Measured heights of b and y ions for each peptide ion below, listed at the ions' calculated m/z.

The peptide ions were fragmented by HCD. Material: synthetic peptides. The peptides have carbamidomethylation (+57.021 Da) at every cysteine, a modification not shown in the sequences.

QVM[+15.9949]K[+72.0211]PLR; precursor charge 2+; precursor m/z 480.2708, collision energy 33
385.256 : 100% y3
175.119 : 52% y1
585.372 : 22% y4
288.203 : 12% y2
228.134 : 10% b2
293.190 : 3% y4++
375.170 : 2% b3

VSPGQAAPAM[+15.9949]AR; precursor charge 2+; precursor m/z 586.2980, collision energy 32
493.248 : 100% y10++
561.281 : 100% y5
703.356 : 56% y7
632.318 : 55% y6
888.436 : 26% y9
175.119 : 17% y1
536.764 : 12% y11++
187.108 : 11% b2
985.488 : 10% y10
831.414 : 8% y8
464.229 : 7% y4
540.278 : 5% b6
416.211 : 5% y8++
469.241 : 3% b5
246.156 : 2% y2
341.182 : 2% b4
393.191 : 2% y3
316.663 : 2% y6++
352.181 : 2% y7++
611.315 : 2% b7
708.367 : 1% b8
926.440 : 1% b10

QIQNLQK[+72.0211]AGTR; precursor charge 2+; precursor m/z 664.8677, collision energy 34
1087.585 : 100% y9
959.527 : 78% y8
732.400 : 65% y6
604.341 : 48% y5
845.484 : 35% y7
404.225 : 33% y4
333.188 : 30% y3
175.119 : 28% y1
242.150 : 24% b2
370.208 : 10% b3
1200.670 : 8% y10
484.251 : 5% b4

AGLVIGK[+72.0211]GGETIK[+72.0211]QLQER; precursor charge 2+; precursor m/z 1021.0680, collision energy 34
1330.696 : 100% y11
1587.834 : 88% y13
242.150 : 61% b3
341.218 : 39% b4
873.479 : 31% y6
1700.918 : 29% y14
1273.675 : 29% y10
1087.611 : 25% y8
1530.812 : 22% y12
673.363 : 19% y5
432.220 : 14% y3
545.304 : 13% y4
175.119 : 12% y1
986.563 : 11% y7
1216.653 : 9% y9
304.162 : 7% y2
454.302 : 6% b5
511.324 : 3% b6
711.440 : 3% b7
1799.986 : 1% y15
954.525 : 1% b10
1055.573 : 1% b11
850.963 : 1% y14++
765.910 : 1% y12++
129.066 : 1% b2

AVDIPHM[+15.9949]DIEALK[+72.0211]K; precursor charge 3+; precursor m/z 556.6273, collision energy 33
635.329 : 100% y10++
586.803 : 34% y9++
347.229 : 31% y2
171.113 : 30% b2
286.140 : 23% b3
1035.539 : 20% y8
888.504 : 13% y7
749.385 : 13% y12++
531.350 : 12% y4
147.113 : 12% y1
660.393 : 11% y5
460.313 : 8% y3
1172.598 : 7% y9
1269.651 : 7% y10
773.477 : 7% y6
691.871 : 5% y11++
798.919 : 2% y13++
518.273 : 2% y8++
496.277 : 1% b5
569.266 : 1% b10++
399.224 : 1% b4

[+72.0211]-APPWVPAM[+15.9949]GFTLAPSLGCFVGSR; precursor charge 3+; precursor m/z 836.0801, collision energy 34
175.119 : 100% y1
241.118 : 37% b2
319.172 : 17% y3
782.361 : 17% y7
565.309 : 10% y5
262.151 : 9% y2

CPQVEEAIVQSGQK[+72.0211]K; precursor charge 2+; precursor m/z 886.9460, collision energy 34
846.468 : 100% y7
1288.674 : 92% y11
619.341 : 81% y5
347.229 : 65% y2
1030.589 : 59% y9
959.552 : 56% y8
1159.632 : 52% y10
1387.743 : 51% y12
532.309 : 50% y4
147.113 : 46% y1
747.400 : 42% y6
480.280 : 14% y8++

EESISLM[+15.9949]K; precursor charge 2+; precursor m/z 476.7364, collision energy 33
494.264 : 100% y4
294.148 : 39% y2
694.380 : 28% y6
147.113 : 20% y1
407.232 : 14% y3
607.348 : 11% y5
259.092 : 9% b2
823.423 : 2% y7
304.178 : 2% y5++
346.124 : 2% b3
659.325 : 1% b6

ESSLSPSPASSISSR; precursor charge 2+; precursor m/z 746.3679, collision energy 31
988.506 : 100% y10
1075.538 : 31% y11
804.421 : 30% y8
402.714 : 27% y8++
175.119 : 25% y1
304.114 : 15% b3
504.230 : 14% b5
538.273 : 12% y11++
494.757 : 11% y10++
891.453 : 8% y9
636.331 : 7% y6
217.082 : 7% b2
349.183 : 7% y3
549.299 : 5% y5
354.188 : 5% y7++
462.267 : 3% y4
1188.622 : 3% y12
601.283 : 2% b6
446.230 : 2% y9++
707.368 : 1% y7
688.315 : 1% b7